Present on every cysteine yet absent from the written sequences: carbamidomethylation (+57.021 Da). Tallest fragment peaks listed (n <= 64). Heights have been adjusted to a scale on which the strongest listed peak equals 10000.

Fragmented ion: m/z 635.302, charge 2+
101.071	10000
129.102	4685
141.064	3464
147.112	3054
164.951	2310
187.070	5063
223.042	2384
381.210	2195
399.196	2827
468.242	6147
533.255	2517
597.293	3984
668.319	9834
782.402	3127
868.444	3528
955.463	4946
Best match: ADQSSIAESSFK (very strong)
Molecular formula: C53H84N14O22
Calculated monoisotopic mass: 1268.5885 Da
Matched intensity: 74%
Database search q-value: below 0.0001
Precursor neutral mass: 1268.589 Da
Stretches of unproven order: A1-D2, S5-I6, A7-E8, S10-F11
Annotation: 101.071: Imm-Q; 668.319: y6; 468.242: y4; 187.070: b2; 955.463: y9; 129.102: y1-H2O; 868.444: y8; 147.112: y1; 533.255: y10-H2O++; 381.210: y3

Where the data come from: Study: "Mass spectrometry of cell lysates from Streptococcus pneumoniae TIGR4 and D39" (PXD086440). The study covers Streptococcus pneumoniae TIGR4 and Streptococcus pneumoniae D39. Experimental condition: strain: D39; genotype: wild type; material: cell lysate; extract: size-exclusion fractions 4-5, >10 kDa, SDS-PAGE band. Proteins were proteolysed with trypsin. Analysis was carried out on Q Exactive HF.